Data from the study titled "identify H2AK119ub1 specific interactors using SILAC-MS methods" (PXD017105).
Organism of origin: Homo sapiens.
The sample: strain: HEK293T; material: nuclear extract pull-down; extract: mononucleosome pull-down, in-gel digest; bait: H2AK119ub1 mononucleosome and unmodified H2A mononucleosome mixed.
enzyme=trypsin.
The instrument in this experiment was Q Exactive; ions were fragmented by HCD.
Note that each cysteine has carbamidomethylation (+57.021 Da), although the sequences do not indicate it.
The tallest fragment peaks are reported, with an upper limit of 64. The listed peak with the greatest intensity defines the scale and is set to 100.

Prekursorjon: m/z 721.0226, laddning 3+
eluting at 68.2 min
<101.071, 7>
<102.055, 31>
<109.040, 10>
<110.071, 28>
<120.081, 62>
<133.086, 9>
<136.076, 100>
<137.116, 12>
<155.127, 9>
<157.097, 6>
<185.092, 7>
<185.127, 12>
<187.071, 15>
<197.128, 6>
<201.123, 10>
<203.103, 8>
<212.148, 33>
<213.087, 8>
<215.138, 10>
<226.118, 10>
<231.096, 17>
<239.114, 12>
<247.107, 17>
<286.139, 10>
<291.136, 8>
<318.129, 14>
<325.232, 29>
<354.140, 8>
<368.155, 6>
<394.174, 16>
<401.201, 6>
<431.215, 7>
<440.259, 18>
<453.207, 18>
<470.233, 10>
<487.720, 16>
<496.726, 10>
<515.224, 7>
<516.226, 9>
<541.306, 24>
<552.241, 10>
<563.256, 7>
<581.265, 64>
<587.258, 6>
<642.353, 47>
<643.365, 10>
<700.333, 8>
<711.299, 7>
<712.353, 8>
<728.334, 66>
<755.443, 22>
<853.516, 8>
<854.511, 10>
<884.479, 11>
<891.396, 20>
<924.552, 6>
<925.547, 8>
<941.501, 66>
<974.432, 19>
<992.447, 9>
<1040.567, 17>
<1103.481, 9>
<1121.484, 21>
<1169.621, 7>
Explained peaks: 101.07: immonium Q | 102.06: immonium E | 110.07: immonium H | 120.08: immonium F | 136.08: immonium Y | 137.12: y1-H2O | 155.13: y1 | 157.10: internal VG | 185.09: internal TT-H2O | 187.07: internal GE | 197.13: internal IT-H2O | 203.10: internal TT | 212.15: y2 | 213.09: internal TE-H2O | 215.14: internal IT | 231.10: internal TE | 239.11: b2 | 286.14: internal EVG | 291.14: b5^2+ | 318.13: internal TTD | 325.23: y3 | 354.14: b3 | 401.20: internal GEIT | 431.22: internal ITTD | 440.26: y4 | 453.21: b4 | 487.72: b8-H2O^2+ | 496.73: b8^2+ | 541.31: y5 | 552.24: b9-H2O^2+ | 563.26: b5-H2O | 581.27: b5 | 642.35: y6 | 728.33: b6 | 755.44: y7 | 884.48: y8 | 891.40: b7 | 941.50: y9 | 974.43: b8-H2O | 992.45: b8 | 1040.57: y10 | 1103.48: b9-H2O | 1121.48: b9 | 1169.62: y11
Match: HTDVQFYTEVGEITTDLGK(+8.01)
Assignment confidence: confident
Close rivals: none close
Calculated mass: 2160.0466 Da; Mass error: -0.3 ppm; Matched intensity: 83%; Bond coverage: 17 of 18; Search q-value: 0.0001; Species: Homo sapiens; Neutral mass: 2160.046 Da